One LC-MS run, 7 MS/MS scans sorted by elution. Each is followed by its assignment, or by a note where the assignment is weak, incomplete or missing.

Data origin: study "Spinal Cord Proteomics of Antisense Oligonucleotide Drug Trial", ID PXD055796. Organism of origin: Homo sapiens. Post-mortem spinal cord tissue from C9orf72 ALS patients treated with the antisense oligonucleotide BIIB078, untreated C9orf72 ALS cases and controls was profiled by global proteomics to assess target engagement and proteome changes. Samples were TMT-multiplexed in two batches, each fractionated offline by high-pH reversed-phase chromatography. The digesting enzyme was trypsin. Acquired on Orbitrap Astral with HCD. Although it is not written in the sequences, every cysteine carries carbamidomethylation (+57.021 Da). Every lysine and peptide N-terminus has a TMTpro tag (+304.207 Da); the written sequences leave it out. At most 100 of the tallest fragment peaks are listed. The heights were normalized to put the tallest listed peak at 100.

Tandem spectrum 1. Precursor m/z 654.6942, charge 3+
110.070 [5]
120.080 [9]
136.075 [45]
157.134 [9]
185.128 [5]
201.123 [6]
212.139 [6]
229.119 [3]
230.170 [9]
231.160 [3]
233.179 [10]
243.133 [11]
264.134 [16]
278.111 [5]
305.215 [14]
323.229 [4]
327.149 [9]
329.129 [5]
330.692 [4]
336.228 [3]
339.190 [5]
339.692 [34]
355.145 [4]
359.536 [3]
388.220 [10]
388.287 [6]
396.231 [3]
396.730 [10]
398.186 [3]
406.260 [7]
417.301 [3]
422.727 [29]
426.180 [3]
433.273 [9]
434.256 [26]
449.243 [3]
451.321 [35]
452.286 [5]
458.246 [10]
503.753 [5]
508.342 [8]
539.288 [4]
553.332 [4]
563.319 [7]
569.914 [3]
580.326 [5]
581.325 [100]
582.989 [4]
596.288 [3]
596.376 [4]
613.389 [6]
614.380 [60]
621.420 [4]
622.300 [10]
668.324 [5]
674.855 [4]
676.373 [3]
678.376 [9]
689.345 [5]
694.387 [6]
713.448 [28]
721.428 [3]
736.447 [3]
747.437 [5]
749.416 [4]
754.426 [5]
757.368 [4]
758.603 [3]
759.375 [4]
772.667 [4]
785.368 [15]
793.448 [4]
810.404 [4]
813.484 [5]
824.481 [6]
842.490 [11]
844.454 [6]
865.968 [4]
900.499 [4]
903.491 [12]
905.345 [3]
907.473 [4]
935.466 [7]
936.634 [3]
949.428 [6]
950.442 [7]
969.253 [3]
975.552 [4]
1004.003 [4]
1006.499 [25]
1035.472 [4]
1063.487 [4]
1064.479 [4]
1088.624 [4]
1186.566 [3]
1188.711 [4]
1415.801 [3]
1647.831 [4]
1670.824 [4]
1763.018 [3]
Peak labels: 120.080 = Imm-F; 136.075 = Imm-Y; 157.134 = internal AI-CO; 185.128 = internal AI; 201.123 = internal EV-CO; 229.119 = internal EV; 243.133 = internal IE; 305.215 = cleaved tag; 329.129 = internal PCA; 355.145 = internal PPC; 406.260 = a(1); 426.180 = internal PPCA; 434.256 = b(1); 451.321 = y(1); 553.332 = a(2); 563.319 = b(2)-H2O; 581.325 = b(2); 614.380 = y(2); 678.376 = b(3); 713.448 = y(3); 824.481 = y(4)-H2O; 842.490 = y(4); 935.466 = b(5); 1006.499 = b(6)
Best match: EFPPCAIEVYK with an M+1 precursor
Certainty: 0.99

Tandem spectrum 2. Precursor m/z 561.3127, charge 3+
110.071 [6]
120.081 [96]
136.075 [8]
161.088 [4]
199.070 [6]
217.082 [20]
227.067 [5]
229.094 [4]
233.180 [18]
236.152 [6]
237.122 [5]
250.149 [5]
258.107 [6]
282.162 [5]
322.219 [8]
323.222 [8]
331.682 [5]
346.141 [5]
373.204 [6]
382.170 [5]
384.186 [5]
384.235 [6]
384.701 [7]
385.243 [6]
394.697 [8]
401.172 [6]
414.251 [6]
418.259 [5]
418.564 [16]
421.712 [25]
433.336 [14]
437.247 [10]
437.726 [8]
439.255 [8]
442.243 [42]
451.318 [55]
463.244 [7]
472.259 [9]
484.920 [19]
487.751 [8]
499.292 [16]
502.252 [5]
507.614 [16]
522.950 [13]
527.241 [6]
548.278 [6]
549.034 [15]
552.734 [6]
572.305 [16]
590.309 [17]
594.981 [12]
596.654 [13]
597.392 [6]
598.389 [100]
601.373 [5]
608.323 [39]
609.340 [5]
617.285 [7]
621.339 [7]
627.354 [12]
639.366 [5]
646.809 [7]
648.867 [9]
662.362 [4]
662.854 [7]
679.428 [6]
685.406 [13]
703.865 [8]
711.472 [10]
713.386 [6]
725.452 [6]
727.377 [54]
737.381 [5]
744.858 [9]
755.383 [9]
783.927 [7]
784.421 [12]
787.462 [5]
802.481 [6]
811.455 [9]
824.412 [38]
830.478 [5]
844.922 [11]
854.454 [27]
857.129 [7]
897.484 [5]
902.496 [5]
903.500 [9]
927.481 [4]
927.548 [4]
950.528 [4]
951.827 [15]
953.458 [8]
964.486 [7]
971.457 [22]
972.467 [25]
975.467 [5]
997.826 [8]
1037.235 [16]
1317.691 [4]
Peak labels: 120.081 = Imm-F; 451.318 = y(1); 590.309 = b(3)-H2O; 598.389 = y(2); 608.323 = b(3); 711.472 = y(3); 737.381 = b(4)-H2O; 755.383 = b(4); 824.412 = b(5)-H2O; 927.548 = y(5); 953.458 = b(6)-H2O; 971.457 = b(6); 972.467 = b(6) isotope
Best match: N[Deamidated]STFSEIFK
Certainty: 0.95

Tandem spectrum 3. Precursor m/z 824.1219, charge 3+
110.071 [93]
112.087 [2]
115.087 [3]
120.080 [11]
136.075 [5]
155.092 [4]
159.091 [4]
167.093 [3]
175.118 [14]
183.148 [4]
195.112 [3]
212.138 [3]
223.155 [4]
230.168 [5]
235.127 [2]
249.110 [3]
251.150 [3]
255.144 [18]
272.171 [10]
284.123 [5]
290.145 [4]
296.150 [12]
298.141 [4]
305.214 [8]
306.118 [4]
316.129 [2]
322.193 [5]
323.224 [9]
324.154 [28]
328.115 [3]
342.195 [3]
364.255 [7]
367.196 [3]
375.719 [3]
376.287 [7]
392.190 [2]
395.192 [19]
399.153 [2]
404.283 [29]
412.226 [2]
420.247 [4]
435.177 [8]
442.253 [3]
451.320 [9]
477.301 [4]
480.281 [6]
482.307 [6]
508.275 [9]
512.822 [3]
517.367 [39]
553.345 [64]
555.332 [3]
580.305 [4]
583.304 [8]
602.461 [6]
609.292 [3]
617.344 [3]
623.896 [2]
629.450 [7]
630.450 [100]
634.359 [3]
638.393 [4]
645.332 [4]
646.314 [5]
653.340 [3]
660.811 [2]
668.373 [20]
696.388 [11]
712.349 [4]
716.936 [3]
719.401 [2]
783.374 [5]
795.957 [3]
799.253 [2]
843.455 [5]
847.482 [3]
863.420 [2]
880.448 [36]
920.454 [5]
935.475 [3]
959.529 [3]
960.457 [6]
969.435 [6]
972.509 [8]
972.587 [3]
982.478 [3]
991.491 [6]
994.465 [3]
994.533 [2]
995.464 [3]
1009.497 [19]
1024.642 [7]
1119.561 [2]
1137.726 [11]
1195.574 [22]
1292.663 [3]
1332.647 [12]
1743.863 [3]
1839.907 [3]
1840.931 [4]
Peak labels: 110.071 = Imm-H; 112.087 = Imm-R-NH3; 159.091 = Imm-W; 175.118 = y(1); 195.112 = internal PP; 223.155 = internal LH-CO; 251.150 = internal LH; 255.144 = y(2)-NH3; 272.171 = y(2); 284.123 = internal DAP; 298.141 = internal PEA; 305.214 = cleaved tag; 316.129 = internal WE; 324.154 = internal PPE; 328.115 = internal PDD; 376.287 = a(1); 395.192 = internal PPEA; 399.153 = internal PDDA; 404.283 = b(1); 482.307 = y(4); 508.275 = internal PPEAL; 517.367 = b(2); 553.345 = y(5); 602.461 = a(3); 609.292 = internal PDDAPI; 630.450 = b(3); 645.332 = internal PPEALH; 668.373 = y(6); 863.420 = y(8)-NH3; 880.448 = y(8); 920.454 = y(16) 2+; 991.491 = y(9)-H2O; 994.533 = b(15) 2+; 1009.497 = y(9); 1024.642 = b(7); 1137.726 = b(8); 1195.574 = y(10); 1332.647 = y(11); 1839.907 = y(16)
Best match: VLLPPEALHWEPDDAPIPR with an M+1 precursor
Certainty: 0.99

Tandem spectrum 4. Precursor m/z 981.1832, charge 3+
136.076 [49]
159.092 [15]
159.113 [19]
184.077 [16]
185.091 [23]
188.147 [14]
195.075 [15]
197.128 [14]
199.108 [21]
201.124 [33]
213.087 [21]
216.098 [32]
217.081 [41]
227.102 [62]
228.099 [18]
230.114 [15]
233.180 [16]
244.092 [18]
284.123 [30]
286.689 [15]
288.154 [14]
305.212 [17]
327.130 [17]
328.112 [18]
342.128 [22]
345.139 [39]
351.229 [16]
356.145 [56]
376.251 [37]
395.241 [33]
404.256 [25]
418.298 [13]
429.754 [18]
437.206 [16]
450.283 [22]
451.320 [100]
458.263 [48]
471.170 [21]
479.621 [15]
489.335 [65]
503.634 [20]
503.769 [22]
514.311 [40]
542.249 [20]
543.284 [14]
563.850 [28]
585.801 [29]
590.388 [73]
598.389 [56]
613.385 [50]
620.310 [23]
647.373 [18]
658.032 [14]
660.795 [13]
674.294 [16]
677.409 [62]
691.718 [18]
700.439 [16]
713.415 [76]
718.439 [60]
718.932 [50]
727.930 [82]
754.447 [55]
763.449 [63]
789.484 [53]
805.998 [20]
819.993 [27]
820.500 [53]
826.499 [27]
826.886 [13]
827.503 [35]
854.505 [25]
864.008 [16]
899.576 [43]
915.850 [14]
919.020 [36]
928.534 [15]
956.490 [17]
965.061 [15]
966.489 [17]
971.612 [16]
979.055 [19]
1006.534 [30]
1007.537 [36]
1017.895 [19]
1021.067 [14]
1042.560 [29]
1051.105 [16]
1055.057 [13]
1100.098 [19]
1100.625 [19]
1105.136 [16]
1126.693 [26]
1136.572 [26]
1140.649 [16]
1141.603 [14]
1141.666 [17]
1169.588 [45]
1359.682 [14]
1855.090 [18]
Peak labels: 136.076 = Imm-Y; 305.212 = cleaved tag; 376.251 = b(1); 451.320 = y(1); 489.335 = b(2); 590.388 = b(3); 598.389 = y(2); 700.439 = b(4)-H2O; 713.415 = y(3); 718.439 = b(4); 789.484 = b(5); 826.499 = y(4); 827.503 = y(4) isotope; 1006.534 = b(7); 1007.537 = b(7) isotope; 1140.649 = y(7); 1141.603 = a(8); 1169.588 = b(8)
Best match: ALTQACGYSEAETLTNVLDFK with an M+2 precursor
Certainty: 0.99

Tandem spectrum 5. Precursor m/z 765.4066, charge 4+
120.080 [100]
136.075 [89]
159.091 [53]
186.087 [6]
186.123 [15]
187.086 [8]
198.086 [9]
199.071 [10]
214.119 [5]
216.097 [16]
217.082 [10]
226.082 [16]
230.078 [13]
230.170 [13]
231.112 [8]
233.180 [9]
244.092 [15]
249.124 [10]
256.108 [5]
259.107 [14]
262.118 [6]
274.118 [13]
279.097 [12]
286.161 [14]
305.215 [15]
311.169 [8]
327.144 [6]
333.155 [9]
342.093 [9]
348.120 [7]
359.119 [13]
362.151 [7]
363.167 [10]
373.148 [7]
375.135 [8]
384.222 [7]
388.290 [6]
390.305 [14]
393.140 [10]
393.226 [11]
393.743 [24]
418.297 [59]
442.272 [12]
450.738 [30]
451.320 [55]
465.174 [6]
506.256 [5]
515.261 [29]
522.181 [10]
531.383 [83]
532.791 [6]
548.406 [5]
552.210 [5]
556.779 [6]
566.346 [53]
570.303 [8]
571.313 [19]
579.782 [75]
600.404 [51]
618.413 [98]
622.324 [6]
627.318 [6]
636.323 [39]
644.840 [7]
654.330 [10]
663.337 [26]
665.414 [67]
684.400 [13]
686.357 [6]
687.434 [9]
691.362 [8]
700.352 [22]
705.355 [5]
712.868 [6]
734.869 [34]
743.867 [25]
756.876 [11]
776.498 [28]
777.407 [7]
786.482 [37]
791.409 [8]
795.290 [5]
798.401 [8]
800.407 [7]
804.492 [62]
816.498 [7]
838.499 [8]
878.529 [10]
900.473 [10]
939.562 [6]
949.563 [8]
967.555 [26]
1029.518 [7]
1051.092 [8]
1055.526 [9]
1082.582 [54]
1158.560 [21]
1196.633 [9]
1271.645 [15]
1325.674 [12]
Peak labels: 120.080 = Imm-F; 286.161 = b(2) 2+; 305.215 = cleaved tag; 333.155 = internal NFA; 363.167 = internal FTN; 384.222 = b(4)-H2O 2+; 393.226 = b(4) 2+; 442.272 = b(1); 450.738 = b(5) 2+; 451.320 = y(1); 506.256 = b(6)-H2O 2+; 515.261 = b(6) 2+; 566.346 = y(2); 571.313 = b(2); 579.782 = b(7) 2+; 627.318 = b(8)-H2O 2+; 636.323 = b(8) 2+; 665.414 = y(3); 684.400 = b(3); 700.352 = b(9) 2+; 734.869 = b(10)-H2O 2+; 743.867 = b(10) 2+; 791.409 = b(11)-H2O 2+; 800.407 = b(11) 2+; 878.529 = y(5); 900.473 = b(5); 949.563 = y(6); 1029.518 = b(6); 1158.560 = b(7); 1271.645 = b(8)
Best match: HELTDEELQSLFTNFANVVDK with an M+1 precursor
Certainty: 0.98

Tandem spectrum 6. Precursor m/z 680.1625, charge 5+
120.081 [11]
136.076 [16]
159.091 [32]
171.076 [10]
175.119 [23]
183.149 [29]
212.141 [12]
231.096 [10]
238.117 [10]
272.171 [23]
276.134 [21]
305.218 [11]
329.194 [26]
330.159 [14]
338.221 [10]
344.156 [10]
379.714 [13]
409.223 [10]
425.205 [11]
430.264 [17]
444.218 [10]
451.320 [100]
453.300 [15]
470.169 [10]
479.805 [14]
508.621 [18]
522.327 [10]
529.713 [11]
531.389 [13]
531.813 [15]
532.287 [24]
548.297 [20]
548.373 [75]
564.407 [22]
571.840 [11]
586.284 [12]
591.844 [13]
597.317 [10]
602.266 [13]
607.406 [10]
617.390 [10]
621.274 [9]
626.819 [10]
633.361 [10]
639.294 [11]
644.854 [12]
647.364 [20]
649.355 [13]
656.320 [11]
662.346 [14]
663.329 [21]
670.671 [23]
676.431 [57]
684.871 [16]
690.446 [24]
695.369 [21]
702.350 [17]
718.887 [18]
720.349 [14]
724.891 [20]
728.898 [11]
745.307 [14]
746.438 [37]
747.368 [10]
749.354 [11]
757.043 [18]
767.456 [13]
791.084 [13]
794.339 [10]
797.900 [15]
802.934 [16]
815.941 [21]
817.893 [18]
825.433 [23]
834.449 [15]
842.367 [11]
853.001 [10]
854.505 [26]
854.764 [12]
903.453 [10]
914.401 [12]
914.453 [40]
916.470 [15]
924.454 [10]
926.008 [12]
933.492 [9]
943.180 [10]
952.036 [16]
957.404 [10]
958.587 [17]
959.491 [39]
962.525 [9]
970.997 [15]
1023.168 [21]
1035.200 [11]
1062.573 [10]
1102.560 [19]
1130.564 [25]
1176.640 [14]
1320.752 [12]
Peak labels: 120.081 = Imm-F; 159.091 = Imm-W; 451.320 = y(1); 548.297 = b(3); 607.406 = y(3); 647.364 = b(4); 690.446 = y(4)-CH4SO; 746.438 = b(5); 797.900 = y(11)-NH3 2+; 958.587 = b(7)
Best match: AGDVVLVIPFQNPEEQDEGWLM[Oxidation]GVK with an M+2 precursor
Certainty: 0.70
Other contenders: AGDVVLVIP[Oxidation]FQNPEEQDEGWLMGVK with an M+2 precursor, probability 0.05; AGDVVLVIPFQNP[Oxidation]EEQDEGWLMGVK with an M+2 precursor, probability 0.05

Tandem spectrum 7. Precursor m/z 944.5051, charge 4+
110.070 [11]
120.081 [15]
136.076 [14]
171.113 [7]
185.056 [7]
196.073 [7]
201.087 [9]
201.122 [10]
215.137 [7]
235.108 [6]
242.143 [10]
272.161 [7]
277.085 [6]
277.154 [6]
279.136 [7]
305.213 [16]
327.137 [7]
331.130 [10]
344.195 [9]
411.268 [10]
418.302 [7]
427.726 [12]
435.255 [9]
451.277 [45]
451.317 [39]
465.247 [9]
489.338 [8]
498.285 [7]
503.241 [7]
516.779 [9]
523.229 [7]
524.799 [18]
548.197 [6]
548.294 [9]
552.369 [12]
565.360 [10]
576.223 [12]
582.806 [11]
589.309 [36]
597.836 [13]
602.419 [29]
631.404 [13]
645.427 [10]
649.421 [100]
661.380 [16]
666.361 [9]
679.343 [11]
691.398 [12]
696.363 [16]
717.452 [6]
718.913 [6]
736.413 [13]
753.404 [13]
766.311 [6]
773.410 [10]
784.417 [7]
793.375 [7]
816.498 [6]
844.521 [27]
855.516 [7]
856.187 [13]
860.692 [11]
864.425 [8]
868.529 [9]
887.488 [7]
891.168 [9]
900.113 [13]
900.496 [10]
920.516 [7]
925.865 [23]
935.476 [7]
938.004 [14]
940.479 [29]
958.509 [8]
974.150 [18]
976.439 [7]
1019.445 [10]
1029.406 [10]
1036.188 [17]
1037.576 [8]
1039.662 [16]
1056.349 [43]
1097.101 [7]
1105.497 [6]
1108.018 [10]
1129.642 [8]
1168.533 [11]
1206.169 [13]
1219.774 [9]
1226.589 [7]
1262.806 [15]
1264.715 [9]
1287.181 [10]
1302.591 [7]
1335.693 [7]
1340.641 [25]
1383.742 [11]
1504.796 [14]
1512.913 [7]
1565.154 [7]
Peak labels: 136.076 = Imm-Y; 272.161 = internal TGL; 305.213 = cleaved tag; 418.302 = b(1); 451.317 = y(1); 489.338 = b(2); 552.369 = y(2); 602.419 = b(3); 631.404 = y(3)-H2O; 649.421 = y(3); 784.417 = y(11)-H2O 2+; 844.521 = b(5); 1504.796 = b(11)
Best match: LAINQGM[Oxidation]EVDLVTGLAIEEACYAQTIPTK with an M+2 precursor
Certainty: 0.90